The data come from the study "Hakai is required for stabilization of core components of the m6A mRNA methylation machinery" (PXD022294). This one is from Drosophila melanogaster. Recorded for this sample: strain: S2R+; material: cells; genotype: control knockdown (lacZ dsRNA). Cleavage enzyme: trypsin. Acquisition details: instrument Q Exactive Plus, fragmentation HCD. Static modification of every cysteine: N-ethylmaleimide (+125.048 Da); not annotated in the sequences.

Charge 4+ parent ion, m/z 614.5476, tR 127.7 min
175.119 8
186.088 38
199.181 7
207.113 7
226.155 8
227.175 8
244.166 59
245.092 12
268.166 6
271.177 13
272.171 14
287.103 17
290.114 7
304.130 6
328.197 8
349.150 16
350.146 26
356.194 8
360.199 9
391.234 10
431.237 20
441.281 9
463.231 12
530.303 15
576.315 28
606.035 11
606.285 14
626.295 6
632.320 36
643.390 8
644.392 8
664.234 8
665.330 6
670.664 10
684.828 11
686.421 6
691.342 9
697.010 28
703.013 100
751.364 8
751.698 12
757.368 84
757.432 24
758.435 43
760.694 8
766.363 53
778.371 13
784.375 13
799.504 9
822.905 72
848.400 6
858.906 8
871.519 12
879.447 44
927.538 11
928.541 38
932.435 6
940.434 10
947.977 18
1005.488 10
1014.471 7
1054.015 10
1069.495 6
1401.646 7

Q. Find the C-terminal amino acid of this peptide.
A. K, that is, lysine.

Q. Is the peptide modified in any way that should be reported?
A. No.

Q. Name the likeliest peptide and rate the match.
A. NAYPDHIIYYRDGVSDGQFPK (99%)

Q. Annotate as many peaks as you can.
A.
244.166  y2
391.234  y3
576.315  y5
691.342  y6
778.371  y7
684.828  y12^2
766.363  y13^2
822.905  y14^2
879.447  y15^2
947.977  y16^2
632.320  y16^3
1005.488  y17^2
670.664  y17^3
1054.015  y18^2
703.013  y18^3
757.368  y19^3
186.088  b2
349.150  b3
940.434  b16^2
226.155  y2-H2O
199.181  internal II-CO
227.175  internal II
350.146  internal PDH
463.231  internal PDHI
Likely interfering peptide: AGGLGINLVAANR (2+, m/z 613.35): y1 175.119, b5 356.194, y3 360.199, y4 431.237, y5 530.303, y6 643.390, y7 757.432, y9 927.538